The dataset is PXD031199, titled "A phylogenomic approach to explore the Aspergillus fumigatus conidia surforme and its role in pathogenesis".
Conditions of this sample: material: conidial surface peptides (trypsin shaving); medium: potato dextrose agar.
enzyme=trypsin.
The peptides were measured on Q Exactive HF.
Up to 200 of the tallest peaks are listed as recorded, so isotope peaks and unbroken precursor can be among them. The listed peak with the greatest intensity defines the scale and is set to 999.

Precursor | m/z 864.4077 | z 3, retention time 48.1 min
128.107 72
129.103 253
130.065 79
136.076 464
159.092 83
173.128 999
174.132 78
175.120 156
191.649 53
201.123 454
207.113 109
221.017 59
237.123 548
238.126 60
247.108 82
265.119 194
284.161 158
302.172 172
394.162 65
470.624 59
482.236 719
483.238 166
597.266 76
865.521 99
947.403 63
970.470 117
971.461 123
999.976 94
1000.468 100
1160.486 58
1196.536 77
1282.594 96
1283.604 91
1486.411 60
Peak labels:
  136.076 imm Y
  173.128 a_2
  174.132 a_2 13C
  175.120 y_1
  201.123 b_2
  237.123 int(TY-CO)
  238.126 int(TY-CO) 13C
  247.108 int(TY-H2O)
  265.119 int(TY)
  284.161 b_3-H2O
  302.172 b_3
  394.162 int(TYE)
  482.236 y_4
  483.238 y_4 13C
  597.266 y_5
  970.470 y_8
  1282.594 y_11
  1283.604 y_11 13C
Rank 1: TVTYEGGETSQRPSQPYIDYGSR (prob. 0.90)
Mass error: +3.0 ppm
Bond coverage: 7 of 22
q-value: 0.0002
Measured neutral mass: 2590.201 Da
Peptide ends: one end was not made by the enzyme